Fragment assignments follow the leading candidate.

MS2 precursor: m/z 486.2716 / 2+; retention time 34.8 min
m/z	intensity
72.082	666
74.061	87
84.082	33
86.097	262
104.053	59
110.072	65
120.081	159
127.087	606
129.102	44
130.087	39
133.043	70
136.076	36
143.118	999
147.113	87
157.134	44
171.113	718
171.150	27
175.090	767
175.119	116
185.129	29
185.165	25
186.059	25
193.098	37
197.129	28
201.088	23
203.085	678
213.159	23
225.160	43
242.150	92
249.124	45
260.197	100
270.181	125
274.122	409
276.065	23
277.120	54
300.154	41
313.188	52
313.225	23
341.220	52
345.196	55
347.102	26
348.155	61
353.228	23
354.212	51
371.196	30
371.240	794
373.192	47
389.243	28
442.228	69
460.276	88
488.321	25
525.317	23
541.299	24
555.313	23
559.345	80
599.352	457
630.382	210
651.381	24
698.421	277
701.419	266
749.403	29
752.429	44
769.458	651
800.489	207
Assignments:
175.119,y1
371.240,y3
599.352,y5
698.421,y6
769.458,y7
203.085,b2
274.122,b3
373.192,b4
353.228,y3-H2O
354.212,y3-NH3
752.429,y7-NH3
175.090,a2
345.196,a4
185.165,internal VL-CO
197.129,internal PV
213.159,internal VL
72.082,imm V
86.097,imm L/I
104.053,imm M
Proposed peptide: AMAVLDPVR
Conf.: 99%
Alternative assignments: none in contention
Chemical formula: C42H74N12O12S
Monoisotopic mass: 970.5270 Da
Precursor mass error: +1.7 ppm
Intensity explained: 52%
Backbone bonds with an ion: 5 of 8
From protein: Glutamine--tRNA ligase (glnS, Q7N743)
Location: 343-351
Precursor neutral mass: 970.529 Da
Residues the ladder does not order: A1-M2, L5-D6, P7-V8
Another precursor seems to contribute: AVVAAVAELK (2+), giving y1 147.113, b2 171.113, y2 260.197, b3 270.181, b4 341.220, y3 389.243, y4 460.276, y5 559.345, y6 630.382, y7 701.419, y8 800.489

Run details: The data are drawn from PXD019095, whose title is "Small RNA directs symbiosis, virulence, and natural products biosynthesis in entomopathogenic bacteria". Source species: Photorhabdus laumondii. Cell pellets lysed in deoxycholate buffer, reduced with TCEP, alkylated with chloroacetamide, trypsin digested, desalted on C18 spin columns; nanoLC C18 30 min gradient on Q Exactive Plus, label-free quantification. Digestion enzyme: trypsin.